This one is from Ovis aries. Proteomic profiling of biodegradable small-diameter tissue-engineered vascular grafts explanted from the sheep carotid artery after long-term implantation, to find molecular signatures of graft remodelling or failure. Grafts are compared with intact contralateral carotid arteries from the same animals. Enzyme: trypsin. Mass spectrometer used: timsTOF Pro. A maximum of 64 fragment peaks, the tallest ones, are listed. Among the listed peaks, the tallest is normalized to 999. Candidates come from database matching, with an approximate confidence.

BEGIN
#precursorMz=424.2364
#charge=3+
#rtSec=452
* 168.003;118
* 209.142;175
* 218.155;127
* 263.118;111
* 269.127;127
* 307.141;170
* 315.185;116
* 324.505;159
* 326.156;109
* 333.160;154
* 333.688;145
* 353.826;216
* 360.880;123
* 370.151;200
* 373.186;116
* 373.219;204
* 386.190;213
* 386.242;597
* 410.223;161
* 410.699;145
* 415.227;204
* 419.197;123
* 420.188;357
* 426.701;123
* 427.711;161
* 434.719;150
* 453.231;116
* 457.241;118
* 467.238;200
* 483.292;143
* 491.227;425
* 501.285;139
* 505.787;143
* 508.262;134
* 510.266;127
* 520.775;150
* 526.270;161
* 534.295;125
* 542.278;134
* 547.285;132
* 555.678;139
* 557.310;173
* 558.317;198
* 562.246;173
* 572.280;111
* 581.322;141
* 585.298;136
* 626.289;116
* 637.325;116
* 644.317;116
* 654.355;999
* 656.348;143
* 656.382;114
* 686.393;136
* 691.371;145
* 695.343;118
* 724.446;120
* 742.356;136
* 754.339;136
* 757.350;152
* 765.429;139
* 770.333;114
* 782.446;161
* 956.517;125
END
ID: KWSSKPGNPAAK - 90%
Mods: none; Calculated monoisotopic mass: 1269.6830 Da; Neutral mass: 1269.687 Da; Stretches of unproven order: K1-W2, G7-N8, P9-K12
Marked peaks: 269.127 PGN internal, 315.185 b(2), 386.242 y(4), 434.719 b(8)-NH3++, 557.310 y(6), 637.325 y(7)-NH3, 654.355 y(7), 765.429 y(8)-NH3, 782.446 y(8), 956.517 y(10)